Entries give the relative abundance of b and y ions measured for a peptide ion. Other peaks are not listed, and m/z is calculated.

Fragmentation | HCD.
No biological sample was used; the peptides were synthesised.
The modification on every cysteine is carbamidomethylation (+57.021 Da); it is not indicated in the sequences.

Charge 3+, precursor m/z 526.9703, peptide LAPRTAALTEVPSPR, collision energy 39
175.119	110	y(1)
185.128	80	b(2)
228.632	140	y(4)^2
272.172	110	y(2)
305.687	10	b(6)^2
359.204	90	y(3)
393.211	10	y(7)^2
456.257	999	y(4)
555.325	210	y(5)
610.367	80	b(6)
681.404	240	b(7)
684.367	140	y(6)
697.891	140	y(13)^2
733.410	20	y(14)^2
785.415	90	y(7)
794.488	150	b(8)
895.536	50	b(9)
898.499	10	y(8)
1024.579	210	b(10)
1141.621	10	y(11)

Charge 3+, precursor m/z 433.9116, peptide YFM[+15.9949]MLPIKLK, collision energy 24
147.113	70	y(1)
260.197	70	y(2)
299.718	300	y(5)^2
311.139	80	b(2)
388.292	120	y(3)
458.174	480	b(3)
495.298	460	y(8)^2
501.376	100	y(4)
568.832	410	y(9)^2
589.215	200	b(4)
598.429	999	y(5)
702.299	60	b(5)
711.513	90	y(6)
842.553	90	y(7)

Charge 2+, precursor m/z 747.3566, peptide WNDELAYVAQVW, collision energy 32
205.097	999	y(1)
301.130	150	b(2)
304.166	679	y(2)
416.156	140	b(3)
545.199	220	b(4)
729.320	280	b(6)
892.384	500	b(7)
991.452	270	b(8)
1062.489	150	b(9)
1190.548	110	b(10)